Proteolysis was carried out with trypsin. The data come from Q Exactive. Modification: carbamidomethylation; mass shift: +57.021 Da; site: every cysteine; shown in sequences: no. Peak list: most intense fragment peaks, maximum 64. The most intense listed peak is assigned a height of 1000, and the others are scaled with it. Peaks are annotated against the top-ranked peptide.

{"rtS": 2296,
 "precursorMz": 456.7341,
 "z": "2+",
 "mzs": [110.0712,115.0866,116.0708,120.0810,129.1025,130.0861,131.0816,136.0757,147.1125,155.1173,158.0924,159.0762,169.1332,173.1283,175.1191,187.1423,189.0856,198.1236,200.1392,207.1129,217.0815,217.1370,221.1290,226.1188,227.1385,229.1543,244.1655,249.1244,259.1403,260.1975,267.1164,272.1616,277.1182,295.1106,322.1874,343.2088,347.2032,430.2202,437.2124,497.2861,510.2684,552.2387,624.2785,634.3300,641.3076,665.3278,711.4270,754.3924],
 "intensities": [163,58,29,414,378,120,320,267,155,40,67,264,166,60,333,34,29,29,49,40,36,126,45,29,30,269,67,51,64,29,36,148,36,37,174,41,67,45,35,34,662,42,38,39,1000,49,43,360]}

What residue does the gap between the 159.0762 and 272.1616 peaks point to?
The spacing comes out at 113.0854. That corresponds to leucine or isoleucine (L/I), residue mass 113.0841.

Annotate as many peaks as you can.
- 175.1191: y1
- 347.2032: y3
- 510.2684: y4
- 641.3076: y5
- 754.3924: y6
- 159.0762: b2
- 272.1616: b3
- 158.0924: y1-17
- 259.1403: y2-17
- 624.2785: y5-17
- 131.0816: a2
- 244.1655: a3
- 267.1164: MY-28 internal
- 295.1106: MY internal
- 136.0757: Y immonium

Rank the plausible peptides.
SAIMYATR, 99%

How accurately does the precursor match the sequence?
Against the calculated m/z of 456.7340, the error is +0.2 ppm.

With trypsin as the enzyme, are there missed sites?
The peptide contains none.

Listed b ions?
b2 and b3.